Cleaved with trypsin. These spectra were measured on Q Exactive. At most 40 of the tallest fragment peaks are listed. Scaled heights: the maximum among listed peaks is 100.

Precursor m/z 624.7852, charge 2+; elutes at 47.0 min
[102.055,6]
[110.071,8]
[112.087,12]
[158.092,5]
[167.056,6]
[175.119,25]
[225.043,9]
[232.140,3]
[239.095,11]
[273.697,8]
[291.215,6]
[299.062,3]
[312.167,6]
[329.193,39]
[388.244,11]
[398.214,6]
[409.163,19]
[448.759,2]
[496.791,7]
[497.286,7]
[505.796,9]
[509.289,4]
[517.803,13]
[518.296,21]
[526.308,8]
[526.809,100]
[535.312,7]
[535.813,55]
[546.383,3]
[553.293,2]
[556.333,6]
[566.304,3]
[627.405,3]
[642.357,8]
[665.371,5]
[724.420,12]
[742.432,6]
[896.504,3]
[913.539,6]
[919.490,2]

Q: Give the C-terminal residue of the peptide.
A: R (arginine).

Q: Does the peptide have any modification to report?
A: Yes. To report: an iTRAQ 4-plex tag on the N-terminus, phosphorylation on S4 and phosphorylation on S6.

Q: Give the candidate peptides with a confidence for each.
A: [+144.1021]-SRVS[+79.9663]VS[+79.9663]PGR
P(correct): 85%
Lower-ranked matches: [+144.1021]-S[+79.9663]RVSVS[+79.9663]PGR (prob. 15%)
Positional isomers that this scan does not fully resolve.

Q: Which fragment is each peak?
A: 112.087: Imm-R-NH3; 158.092: y(1)-NH3; 175.119: y(1); 232.140: b(1); 312.167: y(3)-NH3; 329.193: y(3); 388.244: b(2); 398.214: y(4)-H3PO4; 497.286: y(5)-H3PO4; 556.333: b(4)-H3PO4

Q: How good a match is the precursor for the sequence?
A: Against the calculated m/z of 624.7846, the error is +1.0 ppm.

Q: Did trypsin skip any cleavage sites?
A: The sequence shows 1: after R2.